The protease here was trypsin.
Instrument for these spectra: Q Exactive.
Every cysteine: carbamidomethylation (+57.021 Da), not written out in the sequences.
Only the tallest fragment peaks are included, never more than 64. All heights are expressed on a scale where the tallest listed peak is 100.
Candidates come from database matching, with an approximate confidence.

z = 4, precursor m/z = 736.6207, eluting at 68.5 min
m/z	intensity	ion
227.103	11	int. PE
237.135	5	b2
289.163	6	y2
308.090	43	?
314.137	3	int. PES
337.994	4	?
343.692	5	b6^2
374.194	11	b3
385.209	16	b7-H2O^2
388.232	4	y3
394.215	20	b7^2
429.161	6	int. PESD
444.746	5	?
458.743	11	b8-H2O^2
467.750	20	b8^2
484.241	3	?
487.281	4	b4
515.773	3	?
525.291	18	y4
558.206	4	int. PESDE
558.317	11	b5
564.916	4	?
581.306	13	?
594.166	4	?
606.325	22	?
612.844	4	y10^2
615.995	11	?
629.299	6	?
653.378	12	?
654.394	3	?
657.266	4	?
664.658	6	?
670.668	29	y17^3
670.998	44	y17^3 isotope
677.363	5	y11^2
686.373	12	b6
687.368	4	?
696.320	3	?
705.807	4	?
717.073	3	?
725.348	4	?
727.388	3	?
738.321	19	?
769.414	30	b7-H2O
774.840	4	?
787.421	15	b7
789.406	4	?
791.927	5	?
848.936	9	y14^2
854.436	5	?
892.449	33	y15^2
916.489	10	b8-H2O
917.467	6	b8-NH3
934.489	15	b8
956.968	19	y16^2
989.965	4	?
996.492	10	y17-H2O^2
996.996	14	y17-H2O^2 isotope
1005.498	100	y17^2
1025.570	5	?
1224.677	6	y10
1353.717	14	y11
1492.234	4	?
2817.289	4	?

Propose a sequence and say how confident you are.
VHHIAQTFPESDEVESLEELKHVNR
Assignment confidence: firm, 99%
Close rivals: -